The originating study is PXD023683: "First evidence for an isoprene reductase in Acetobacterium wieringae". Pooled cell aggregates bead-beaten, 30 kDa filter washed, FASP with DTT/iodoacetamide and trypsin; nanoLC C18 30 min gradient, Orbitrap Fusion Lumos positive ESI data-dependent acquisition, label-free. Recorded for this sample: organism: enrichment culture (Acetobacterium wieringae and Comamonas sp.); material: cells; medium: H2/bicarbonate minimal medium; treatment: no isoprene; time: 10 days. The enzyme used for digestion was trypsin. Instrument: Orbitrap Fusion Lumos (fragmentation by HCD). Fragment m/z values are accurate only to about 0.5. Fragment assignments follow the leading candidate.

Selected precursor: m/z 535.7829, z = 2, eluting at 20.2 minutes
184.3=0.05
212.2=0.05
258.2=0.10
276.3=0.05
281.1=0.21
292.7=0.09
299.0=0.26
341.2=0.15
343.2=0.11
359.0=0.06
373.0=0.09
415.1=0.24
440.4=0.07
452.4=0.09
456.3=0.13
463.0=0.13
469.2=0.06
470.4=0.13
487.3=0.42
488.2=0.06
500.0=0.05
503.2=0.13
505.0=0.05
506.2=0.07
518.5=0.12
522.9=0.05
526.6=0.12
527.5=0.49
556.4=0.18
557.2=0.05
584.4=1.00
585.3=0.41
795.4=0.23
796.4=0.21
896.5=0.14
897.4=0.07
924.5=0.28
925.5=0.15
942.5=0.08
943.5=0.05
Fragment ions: 258.2 = y2-H2O; 276.3 = y2; 292.7 = b5^2+; 341.2 = b6^2+; 343.2 = b3; 456.3 = b4; 463.0 = b8^2+; 469.2 = y4-H2O; 487.3 = y4; 488.2 = y4 isotope; 526.6 = p-H2O^2+; 556.4 = a5; 584.4 = b5; 585.3 = b5 isotope; 795.4 = b7; 896.5 = a8 or y8-H2O; 924.5 = b8; 925.5 = b8 isotope
Interpretation: RGEIQPNEK
Chance of being right: 99%
Also possible: none
PTMs: none
Monoisotopic mass: 1069.5516 Da
Mass error: -0.3 ppm
Share of listed intensity explained: 59%
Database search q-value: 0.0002
Observed mass: 1069.551 Da
Order not shown by the fragments: R1-E3